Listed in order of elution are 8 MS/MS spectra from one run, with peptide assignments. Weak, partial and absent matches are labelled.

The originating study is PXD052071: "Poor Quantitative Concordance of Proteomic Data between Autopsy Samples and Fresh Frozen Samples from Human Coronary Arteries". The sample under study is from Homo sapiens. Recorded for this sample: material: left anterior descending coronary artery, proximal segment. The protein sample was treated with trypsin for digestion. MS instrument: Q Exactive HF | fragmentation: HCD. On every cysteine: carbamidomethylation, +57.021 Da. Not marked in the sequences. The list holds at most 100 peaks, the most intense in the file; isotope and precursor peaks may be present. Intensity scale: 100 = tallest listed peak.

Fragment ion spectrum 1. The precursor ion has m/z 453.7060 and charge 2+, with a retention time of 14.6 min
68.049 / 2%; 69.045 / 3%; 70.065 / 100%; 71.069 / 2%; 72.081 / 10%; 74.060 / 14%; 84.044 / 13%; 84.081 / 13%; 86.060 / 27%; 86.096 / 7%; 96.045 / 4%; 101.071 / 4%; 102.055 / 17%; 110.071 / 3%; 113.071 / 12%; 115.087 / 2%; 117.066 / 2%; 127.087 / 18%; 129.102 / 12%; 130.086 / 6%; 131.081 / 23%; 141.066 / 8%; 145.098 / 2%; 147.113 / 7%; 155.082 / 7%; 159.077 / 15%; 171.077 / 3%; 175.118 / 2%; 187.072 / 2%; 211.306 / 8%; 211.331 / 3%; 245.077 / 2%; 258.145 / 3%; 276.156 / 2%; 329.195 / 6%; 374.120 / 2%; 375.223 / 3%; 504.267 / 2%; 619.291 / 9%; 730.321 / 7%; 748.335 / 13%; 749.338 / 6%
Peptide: GTEDEVEK
Estimated confidence: almost certain, 98%
Mods: none; Backbone bonds with an ion: 6 of 7; Protein match: Tropomyosin beta chain (TPM2, P07951); Location: 52-59; Measured neutral mass: 905.397 Da; Residues whose order the peaks leave open: G1-T2
Peak annotations: 147.113 = y1 | 276.156 = y2 | 375.223 = y3 | 504.267 = y4 | 619.291 = y5 | 748.335 = y6 | 159.077 = b2 | 129.102 = y1-H2O | 130.086 = y1-NH3 | 258.145 = y2-H2O | 730.321 = y6-H2O | 141.066 = b2-H2O | 131.081 = a2 | 374.120 = int EDE | 72.081 = imm(V) | 74.060 = imm(T) | 84.044 = imm(E-H2O) | 84.081 = imm(K-NH3) | 102.055 = imm(E) | 749.338 = y6 isotope

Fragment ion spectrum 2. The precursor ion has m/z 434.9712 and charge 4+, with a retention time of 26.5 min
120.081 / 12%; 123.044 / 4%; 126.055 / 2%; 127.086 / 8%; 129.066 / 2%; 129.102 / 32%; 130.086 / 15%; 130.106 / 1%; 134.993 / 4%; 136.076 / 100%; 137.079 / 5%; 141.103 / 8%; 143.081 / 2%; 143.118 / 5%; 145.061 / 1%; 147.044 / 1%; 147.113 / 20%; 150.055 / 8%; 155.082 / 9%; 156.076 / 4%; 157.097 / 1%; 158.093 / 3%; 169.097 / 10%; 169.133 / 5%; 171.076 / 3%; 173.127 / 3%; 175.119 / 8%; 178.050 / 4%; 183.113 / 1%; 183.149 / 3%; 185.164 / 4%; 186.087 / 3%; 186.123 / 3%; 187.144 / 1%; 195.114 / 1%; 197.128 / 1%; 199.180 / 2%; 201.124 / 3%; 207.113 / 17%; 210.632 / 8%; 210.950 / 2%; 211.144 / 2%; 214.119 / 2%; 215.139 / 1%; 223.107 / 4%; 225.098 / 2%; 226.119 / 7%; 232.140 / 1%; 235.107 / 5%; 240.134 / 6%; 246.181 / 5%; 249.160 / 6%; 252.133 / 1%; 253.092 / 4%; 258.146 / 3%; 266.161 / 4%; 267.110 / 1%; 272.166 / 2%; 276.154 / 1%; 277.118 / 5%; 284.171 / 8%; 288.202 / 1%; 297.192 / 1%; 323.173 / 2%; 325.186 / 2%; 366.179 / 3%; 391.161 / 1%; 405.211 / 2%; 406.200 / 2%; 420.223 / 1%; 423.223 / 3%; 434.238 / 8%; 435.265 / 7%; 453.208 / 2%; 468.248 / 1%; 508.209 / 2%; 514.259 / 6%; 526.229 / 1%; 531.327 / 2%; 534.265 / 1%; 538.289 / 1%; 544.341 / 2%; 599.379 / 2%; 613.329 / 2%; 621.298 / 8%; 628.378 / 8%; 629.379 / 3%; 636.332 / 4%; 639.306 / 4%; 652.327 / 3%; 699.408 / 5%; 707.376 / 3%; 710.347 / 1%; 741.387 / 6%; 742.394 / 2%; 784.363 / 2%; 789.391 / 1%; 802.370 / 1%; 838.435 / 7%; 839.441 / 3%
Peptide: IDHSVSYPPGAVTEHK
Estimated confidence: almost certain, 99%
Mods: none; Backbone bonds with an ion: 11 of 15; Protein match: Versican core protein (VCAN, P13611); Location: 1098-1113; Measured neutral mass: 1735.856 Da; Residues whose order the peaks leave open: I1-H3, V5-S6, G10-A11
Peak annotations: 147.113 = y1 | 284.171 = y2 | 207.113 = y3(2+) | 514.259 = y4 | 613.329 = y5 | 741.387 = y7 | 838.435 = y8 | 468.248 = y9(2+) | 366.179 = b3 | 453.208 = b4 | 639.306 = b6 | 802.370 = b7 | 129.102 = y1-H2O | 130.086 = y1-NH3 | 266.161 = y2-H2O | 534.265 = b5-H2O | 621.298 = b6-H2O | 784.363 = b7-H2O | 201.124 = a2 | 127.086 = int PG-CO | 129.066 = int GA | 155.082 = int PG | 195.114 = int PP | 225.098 = int HS | 226.119 = int PGA | 252.133 = int PPG | 253.092 = int DH | 267.110 = int EH | 323.173 = int PPGA | 325.186 = int PGAV | 136.076 = imm(Y) | 130.106 = y1-H2O isotope | 137.079 = imm(Y) isotope | 742.394 = y7 isotope | 839.441 = y8 isotope

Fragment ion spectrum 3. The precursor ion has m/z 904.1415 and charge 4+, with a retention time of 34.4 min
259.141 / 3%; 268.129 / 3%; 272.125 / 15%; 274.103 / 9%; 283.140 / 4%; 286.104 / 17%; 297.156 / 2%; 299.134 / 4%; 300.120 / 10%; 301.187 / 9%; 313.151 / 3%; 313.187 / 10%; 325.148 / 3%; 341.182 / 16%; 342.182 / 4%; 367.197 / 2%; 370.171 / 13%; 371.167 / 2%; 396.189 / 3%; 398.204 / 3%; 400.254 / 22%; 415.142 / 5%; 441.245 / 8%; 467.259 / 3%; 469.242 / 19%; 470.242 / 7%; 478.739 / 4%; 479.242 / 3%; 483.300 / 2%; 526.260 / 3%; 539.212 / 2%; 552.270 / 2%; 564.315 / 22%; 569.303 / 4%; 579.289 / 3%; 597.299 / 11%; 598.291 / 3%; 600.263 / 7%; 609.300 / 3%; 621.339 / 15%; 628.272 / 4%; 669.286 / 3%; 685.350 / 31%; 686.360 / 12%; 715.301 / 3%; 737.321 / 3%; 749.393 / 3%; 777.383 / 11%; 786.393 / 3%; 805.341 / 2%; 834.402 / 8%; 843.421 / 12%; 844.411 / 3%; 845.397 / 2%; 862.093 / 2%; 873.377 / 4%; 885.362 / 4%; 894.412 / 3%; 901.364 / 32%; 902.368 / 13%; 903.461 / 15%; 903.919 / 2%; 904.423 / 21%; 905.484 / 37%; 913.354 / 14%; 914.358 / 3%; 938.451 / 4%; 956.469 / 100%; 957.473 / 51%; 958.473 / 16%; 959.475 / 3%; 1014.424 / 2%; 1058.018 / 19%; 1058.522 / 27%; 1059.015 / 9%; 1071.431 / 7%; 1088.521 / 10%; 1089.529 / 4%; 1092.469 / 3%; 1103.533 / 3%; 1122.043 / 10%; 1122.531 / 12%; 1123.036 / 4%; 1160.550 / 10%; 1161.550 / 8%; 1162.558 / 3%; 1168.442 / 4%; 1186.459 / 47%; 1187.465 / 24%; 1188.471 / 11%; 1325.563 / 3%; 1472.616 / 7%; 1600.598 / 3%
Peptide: unknown
Measured neutral mass: 3612.537 Da

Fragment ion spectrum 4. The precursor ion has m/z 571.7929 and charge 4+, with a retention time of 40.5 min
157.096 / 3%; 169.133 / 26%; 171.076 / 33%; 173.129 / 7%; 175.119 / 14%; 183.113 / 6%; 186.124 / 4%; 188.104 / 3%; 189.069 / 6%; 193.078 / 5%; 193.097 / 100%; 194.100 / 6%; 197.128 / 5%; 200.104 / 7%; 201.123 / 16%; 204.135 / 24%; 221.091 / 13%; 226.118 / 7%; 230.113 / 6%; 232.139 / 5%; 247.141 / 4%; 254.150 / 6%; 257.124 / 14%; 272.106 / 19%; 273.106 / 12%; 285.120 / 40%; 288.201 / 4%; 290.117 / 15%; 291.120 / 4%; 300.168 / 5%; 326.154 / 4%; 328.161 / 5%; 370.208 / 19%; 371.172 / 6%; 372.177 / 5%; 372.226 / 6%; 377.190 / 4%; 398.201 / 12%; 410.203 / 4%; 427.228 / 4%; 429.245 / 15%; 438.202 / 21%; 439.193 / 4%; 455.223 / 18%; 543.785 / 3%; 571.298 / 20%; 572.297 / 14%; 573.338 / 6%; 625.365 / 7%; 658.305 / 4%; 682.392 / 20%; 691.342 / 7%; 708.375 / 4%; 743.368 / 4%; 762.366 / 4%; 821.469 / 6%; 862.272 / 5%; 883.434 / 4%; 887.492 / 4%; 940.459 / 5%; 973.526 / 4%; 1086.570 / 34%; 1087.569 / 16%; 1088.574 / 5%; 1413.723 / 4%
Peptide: QQQTVFIHPNSSLFEQQPR
Estimated confidence: about even, 45%
Measured neutral mass: 2283.142 Da
Peak annotations: 175.119 = y1 | 257.124 = b2

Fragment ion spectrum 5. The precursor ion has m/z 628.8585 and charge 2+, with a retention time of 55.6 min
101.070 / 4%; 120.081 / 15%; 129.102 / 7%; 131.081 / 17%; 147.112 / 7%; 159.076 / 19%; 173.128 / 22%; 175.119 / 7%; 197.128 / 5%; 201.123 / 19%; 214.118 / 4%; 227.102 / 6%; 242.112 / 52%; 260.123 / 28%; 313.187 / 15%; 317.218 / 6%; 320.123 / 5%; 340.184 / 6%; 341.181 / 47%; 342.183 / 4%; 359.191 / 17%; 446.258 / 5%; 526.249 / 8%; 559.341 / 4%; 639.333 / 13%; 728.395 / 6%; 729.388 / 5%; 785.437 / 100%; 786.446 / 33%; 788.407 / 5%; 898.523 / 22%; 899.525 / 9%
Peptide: SATVIPEIEGIK
Estimated confidence: almost certain, 99%
Mods: none; Backbone bonds with an ion: 8 of 11; Protein match: Versican core protein (VCAN, P13611); Location: 2699-2710; Measured neutral mass: 1255.702 Da; Residues whose order the peaks leave open: S1-A2, P6-E7, G10-I11
Peak annotations: 147.112 = y1 | 317.218 = y3 | 446.258 = y4 | 559.341 = y5 | 785.437 = y7 | 898.523 = y8 | 159.076 = b2 | 260.123 = b3 | 359.191 = b4 | 129.102 = y1-H2O | 242.112 = b3-H2O | 341.181 = b4-H2O | 131.081 = a2 | 173.128 = int TV-CO | 201.123 = int TV | 227.102 = int PE | 340.184 = int IPE | 526.249 = int PEIEG | 639.333 = int PEIEGI | 342.183 = b4-H2O isotope | 786.446 = y7 isotope | 899.525 = y8 isotope

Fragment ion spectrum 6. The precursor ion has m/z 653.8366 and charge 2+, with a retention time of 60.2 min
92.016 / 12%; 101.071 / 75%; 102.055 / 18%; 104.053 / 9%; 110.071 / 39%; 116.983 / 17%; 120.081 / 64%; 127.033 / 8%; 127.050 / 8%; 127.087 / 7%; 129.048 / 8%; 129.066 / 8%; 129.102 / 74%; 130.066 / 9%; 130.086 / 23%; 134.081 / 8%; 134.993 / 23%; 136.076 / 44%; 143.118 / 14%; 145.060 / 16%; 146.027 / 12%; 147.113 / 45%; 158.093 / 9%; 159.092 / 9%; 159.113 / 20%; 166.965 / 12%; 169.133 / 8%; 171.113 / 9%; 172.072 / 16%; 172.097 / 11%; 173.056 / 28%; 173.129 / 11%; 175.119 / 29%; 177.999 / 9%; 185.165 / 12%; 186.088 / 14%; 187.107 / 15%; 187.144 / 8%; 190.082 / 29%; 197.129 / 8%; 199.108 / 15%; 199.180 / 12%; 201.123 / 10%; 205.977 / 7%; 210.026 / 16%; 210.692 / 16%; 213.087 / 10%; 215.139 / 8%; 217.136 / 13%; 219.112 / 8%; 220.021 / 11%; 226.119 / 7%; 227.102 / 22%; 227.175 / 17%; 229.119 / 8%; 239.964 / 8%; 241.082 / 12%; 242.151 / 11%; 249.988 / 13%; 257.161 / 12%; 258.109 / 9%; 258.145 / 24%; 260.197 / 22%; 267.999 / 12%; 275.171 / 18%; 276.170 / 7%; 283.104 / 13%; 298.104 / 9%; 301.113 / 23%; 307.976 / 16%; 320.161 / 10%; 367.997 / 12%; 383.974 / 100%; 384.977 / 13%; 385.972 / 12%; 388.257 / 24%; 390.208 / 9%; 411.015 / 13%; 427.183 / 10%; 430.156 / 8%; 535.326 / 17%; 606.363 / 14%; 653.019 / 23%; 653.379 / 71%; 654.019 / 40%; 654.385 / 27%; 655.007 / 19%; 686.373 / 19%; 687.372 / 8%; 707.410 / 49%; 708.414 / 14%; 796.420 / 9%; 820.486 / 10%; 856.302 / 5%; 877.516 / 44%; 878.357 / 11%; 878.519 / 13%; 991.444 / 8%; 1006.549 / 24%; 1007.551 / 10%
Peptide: DGQEGITAFLQK
Estimated confidence: almost certain, 99%
Mods: none; Backbone bonds with an ion: 10 of 11; Protein match: Enoyl-CoA hydratase domain-containing protein 3, mitochondrial (ECHDC3, Q96DC8); Location: 282-293; Measured neutral mass: 1305.659 Da; Residues whose order the peaks leave open: D1-G2
Peak annotations: 147.113 = y1 | 275.171 = y2 | 388.257 = y3 | 535.326 = y4 | 606.363 = y5 | 707.410 = y6 | 820.486 = y7 | 877.516 = y8 | 1006.549 = y9 | 173.056 = b2 | 301.113 = b3 | 430.156 = b4 | 129.102 = y1-H2O | 130.086 = y1-NH3 | 257.161 = y2-H2O | 258.145 = y2-NH3 | 283.104 = b3-H2O | 145.060 = a2 | 320.161 = int TAF | 101.071 = imm(Q) | 102.055 = imm(E) | 120.081 = imm(F) | 708.414 = y6 isotope | 878.519 = y8 isotope | 1007.551 = y9 isotope

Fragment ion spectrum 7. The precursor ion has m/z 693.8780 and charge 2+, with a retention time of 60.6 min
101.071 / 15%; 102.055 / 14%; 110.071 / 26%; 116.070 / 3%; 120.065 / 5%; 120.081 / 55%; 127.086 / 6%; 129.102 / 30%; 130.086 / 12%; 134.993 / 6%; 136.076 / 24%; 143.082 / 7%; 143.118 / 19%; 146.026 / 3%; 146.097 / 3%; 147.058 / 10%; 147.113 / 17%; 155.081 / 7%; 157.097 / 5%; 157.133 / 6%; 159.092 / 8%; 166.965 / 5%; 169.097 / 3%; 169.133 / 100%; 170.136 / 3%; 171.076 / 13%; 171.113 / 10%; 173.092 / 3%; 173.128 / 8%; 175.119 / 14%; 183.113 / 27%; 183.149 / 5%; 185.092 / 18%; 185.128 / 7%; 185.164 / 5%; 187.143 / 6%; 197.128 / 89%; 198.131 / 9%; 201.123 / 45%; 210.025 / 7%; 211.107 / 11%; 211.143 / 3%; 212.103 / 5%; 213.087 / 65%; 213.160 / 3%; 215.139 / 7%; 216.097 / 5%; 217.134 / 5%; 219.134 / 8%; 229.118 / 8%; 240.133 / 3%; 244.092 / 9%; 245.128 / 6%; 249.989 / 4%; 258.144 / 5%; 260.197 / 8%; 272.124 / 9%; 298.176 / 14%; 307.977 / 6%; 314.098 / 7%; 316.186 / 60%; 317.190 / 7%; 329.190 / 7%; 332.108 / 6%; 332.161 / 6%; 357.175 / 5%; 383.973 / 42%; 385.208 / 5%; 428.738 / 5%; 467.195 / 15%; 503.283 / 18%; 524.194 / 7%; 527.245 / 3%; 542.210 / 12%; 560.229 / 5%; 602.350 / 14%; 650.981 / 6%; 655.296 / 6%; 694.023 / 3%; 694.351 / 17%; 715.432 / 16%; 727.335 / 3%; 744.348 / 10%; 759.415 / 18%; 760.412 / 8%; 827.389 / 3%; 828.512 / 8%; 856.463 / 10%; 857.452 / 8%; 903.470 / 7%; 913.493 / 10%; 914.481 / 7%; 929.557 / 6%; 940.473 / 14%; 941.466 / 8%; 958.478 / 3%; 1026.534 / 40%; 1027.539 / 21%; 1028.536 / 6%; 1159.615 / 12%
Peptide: EVNDTLLVNELK
Estimated confidence: almost certain, 99%
Mods: none; Backbone bonds with an ion: 8 of 11; Protein match: Periostin (POSTN, Q15063); Location: 597-608; Measured neutral mass: 1385.741 Da; Residues whose order the peaks leave open: E1-V2, N3-D4, N9-E10
Peak annotations: 147.113 = y1 | 260.197 = y2 | 503.283 = y4 | 602.350 = y5 | 715.432 = y6 | 828.512 = y7 | 929.557 = y8 | 229.118 = b2 | 129.102 = y1-H2O | 130.086 = y1-NH3 | 211.107 = b2-H2O | 542.210 = b5-NH3 | 655.296 = b6-NH3 | 102.055 = a1 | 201.123 = a2

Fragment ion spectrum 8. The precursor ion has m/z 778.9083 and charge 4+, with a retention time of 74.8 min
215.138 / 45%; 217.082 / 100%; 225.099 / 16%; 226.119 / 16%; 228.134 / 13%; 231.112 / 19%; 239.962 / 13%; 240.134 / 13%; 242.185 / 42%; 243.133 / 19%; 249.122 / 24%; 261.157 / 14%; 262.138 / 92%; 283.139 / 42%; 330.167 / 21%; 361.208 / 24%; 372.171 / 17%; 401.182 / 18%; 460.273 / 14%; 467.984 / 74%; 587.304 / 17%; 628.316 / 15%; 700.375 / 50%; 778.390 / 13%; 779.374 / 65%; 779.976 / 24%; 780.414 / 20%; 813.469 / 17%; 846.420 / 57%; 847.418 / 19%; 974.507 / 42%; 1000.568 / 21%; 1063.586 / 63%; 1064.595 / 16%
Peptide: SELKELINNELSHFLEEIKEQEVVDK
Estimated confidence: highly likely, 90%
Mods: none; Backbone bonds with an ion: 10 of 25; Protein match: Protein S100-B (S100B, P04271); Location: 31-56; Measured neutral mass: 3111.604 Da; Residues whose order the peaks leave open: S1-E2, K4-E5, N8-I18, E20-E22, D25-K26
Peak annotations: 262.138 = y2 | 361.208 = y3 | 460.273 = y4 | 846.420 = y7 | 974.507 = y8 | 217.082 = b2 | 330.167 = b3 | 587.304 = b5 | 700.375 = b6 | 813.469 = b7 | 215.138 = int EL-CO | 225.099 = int SH | 228.134 = int IN | 242.185 = int LK | 243.133 = int EL | 261.157 = int FL | 847.418 = y7 isotope